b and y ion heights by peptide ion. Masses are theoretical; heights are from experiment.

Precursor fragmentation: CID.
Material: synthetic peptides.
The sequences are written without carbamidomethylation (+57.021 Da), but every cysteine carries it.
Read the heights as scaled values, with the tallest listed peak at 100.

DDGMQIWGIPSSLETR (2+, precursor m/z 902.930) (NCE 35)
276.167[1] y2
288.083[1] b3
405.209[2] y3
419.123[1] b4
480.261[1] y9(2+)
518.293[3] y4
547.182[3] b5
573.301[1] y10(2+)
605.325[3] y5
660.266[9] b6
692.357[3] y6
693.872[3] y12(2+)
759.393[3] y13(2+)
787.903[3] y14(2+)
789.410[100] y7
845.417[4] y15(2+)
846.345[17] b7
902.494[1] y8
959.516[25] y9
1016.451[53] b9
1113.503[1] b10
1145.595[27] y10
1200.535[1] b11
1258.679[6] y11
1287.567[2] b12
1386.738[1] y12
1400.651[1] b13
1517.778[1] y13
1529.694[1] b14
1574.800[1] y14
1630.742[1] b15
1689.827[1] y15

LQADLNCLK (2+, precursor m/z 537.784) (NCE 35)
242.150[28] b2
260.197[1] y2
267.639[1] y4(2+)
313.187[6] b3
324.181[1] y5(2+)
381.694[1] y6(2+)
417.213[1] y7(2+)
420.228[3] y3
428.214[3] b4
481.242[8] y8(2+)
534.270[1] y4
541.298[1] b5
647.354[8] y5
655.341[1] b6
762.381[17] y6
815.372[1] b7
833.419[100] y7
928.456[2] b8
961.477[1] y8

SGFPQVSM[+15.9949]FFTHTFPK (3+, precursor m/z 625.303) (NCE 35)
196.121[1] y3(2+)
244.166[1] y2
292.129[5] b3
315.174[1] y5(2+)
365.698[1] y6(2+)
389.182[1] b4
391.234[1] y3
439.232[1] y7(2+)
492.282[1] y4
517.241[1] b5
586.284[1] y9(2+)
616.309[7] b6
629.800[1] y10(2+)
679.334[2] y11(2+)
691.814[1] b12(2+)
703.341[1] b7
730.388[1] y6
742.337[1] b13(2+)
743.363[2] y12(2+)
791.890[100] y13(2+)
815.872[3] b14(2+)
850.376[1] b8
864.398[1] b15(2+)
865.424[4] y14(2+)
877.457[1] y7
997.445[1] b9
1024.525[1] y8
1144.513[1] b10
1171.560[1] y9

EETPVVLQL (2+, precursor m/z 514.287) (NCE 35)
259.092[1] b2
260.160[9] y2
360.140[3] b3
373.245[67] y3
457.193[15] b4
472.313[13] y4
556.261[13] b5
571.381[1] y5
655.330[100] b6
668.434[11] y6
768.414[20] b7
769.482[7] y7
896.472[19] b8
898.524[1] y8

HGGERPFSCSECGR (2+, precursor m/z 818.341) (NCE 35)
232.140[1] y2
252.109[1] b3
381.152[12] b4
392.171[37] y3
514.722[1] b9(2+)
521.214[9] y4
537.253[40] b5
550.218[2] y9(2+)
558.238[2] b10(2+)
608.246[13] y5
622.759[6] b11(2+)
628.269[55] y10(2+)
634.306[1] b6
692.790[7] y11(2+)
702.775[6] b12(2+)
721.301[12] y12(2+)
731.285[9] b13(2+)
749.812[14] y13(2+)
768.276[14] y6
781.374[9] b7
855.308[11] y7
868.406[3] b8
1002.377[6] y8
1099.430[100] y9
1115.469[3] b10
1244.511[38] b11
1255.531[2] y10
1404.542[1] b12
1461.563[9] b13

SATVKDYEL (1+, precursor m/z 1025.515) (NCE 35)
359.193[6] b4
424.208[1] y3
487.287[6] b5
539.235[1] y4
602.314[30] b6
667.330[43] y5
765.378[71] b7
766.398[21] y6
867.446[17] y7
894.420[100] b8
938.483[1] y8